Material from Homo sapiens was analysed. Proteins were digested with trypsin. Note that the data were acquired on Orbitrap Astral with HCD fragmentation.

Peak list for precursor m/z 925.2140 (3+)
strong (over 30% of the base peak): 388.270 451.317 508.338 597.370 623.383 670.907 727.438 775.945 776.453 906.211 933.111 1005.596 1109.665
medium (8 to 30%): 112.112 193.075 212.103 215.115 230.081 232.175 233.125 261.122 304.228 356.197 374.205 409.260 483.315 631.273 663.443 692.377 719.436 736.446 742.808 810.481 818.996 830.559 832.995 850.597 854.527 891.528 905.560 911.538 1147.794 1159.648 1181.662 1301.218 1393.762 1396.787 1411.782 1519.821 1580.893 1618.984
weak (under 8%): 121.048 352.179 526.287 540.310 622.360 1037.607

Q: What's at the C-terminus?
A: Lysine [K].

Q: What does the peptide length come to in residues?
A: Length: 16 residues.

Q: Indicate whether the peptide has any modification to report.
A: Yes, as follows: a TMTpro tag on the N-terminus, a TMTpro tag on K1 and a TMTpro tag on K16.

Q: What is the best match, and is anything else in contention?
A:
#1 [+304.2071]-K[+304.2071]LDLDFPNLPYLLDGK[+304.2071] - 99%

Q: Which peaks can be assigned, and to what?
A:
374.205	internal-LPY
451.317	y1
483.315	b3++
508.338	y2
597.370	b5++
670.907	b6++
719.436	b7++
736.446	y4
776.453	b8++
832.995	b9++
850.597	b2
1580.893	y11

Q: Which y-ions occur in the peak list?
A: y1, y2, y4 and y11.

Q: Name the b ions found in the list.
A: b2, b3, b5, b6, b7, b8 and b9.

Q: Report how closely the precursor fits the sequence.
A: Taking 925.2155 as the calculated m/z, the error equals -1.6 ppm.

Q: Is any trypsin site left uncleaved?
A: 1, located after K1.